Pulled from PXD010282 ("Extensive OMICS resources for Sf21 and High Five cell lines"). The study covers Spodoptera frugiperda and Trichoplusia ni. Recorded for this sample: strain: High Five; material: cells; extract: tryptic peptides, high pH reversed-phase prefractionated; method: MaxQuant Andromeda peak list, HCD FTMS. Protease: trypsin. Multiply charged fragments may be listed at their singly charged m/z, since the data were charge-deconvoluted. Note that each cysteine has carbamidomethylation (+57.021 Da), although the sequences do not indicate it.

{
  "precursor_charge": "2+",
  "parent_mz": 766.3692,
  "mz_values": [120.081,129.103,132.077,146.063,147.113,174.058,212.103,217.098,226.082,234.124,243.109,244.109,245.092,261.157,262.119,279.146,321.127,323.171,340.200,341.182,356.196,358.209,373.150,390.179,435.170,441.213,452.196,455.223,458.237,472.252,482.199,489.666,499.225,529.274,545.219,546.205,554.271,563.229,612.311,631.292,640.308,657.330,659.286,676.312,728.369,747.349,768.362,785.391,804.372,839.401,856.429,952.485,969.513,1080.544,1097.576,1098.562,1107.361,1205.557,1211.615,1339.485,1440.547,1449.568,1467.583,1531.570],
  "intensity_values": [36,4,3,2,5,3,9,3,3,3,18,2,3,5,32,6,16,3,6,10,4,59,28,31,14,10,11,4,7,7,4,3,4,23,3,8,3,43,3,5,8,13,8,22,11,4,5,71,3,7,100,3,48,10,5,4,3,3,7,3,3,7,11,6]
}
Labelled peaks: imm F = 120.081, y1-H2O = 129.103, a1 = 146.063, y1 = 147.113, b1 = 174.058, int NP = 212.103, int FN-CO = 234.124, int NQ = 243.109, y2 = 261.157, int FN = 262.119, b2 = 321.127, y3-H2O = 340.200, y3-NH3 = 341.182, int NQL = 356.196, y3 = 358.209, int FNQ = 390.179, b3 = 435.170, y4-NH3 = 455.223, y4 = 472.252, y5 = 529.274, b4-H2O = 545.219, b4-NH3 = 546.205, b4 = 563.229, y6-NH3 = 640.308, y6 = 657.330, b5-NH3 = 659.286, b5 = 676.312, y7 = 728.369, b6 = 747.349, y8-NH3 = 768.362, y8 = 785.391, b7 = 804.372, y9-NH3 = 839.401, y9 = 856.429, y10-NH3 = 952.485, y10 = 969.513, y11-NH3 = 1080.544, y11 = 1097.576, y12 = 1211.615
Leading candidate: [Acetyl]-MFNQLAGAQGNPNK (firm)
Mods: acetylation on the N-terminus
Formula: C65H102N20O21S
Explained intensity: 83%
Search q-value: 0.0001
From protein: mRNA export factor (LOC113494401, A0A7E5VJP8)
Location: 1-14
Measured neutral mass: 1530.724 Da
Stretches of unproven order: none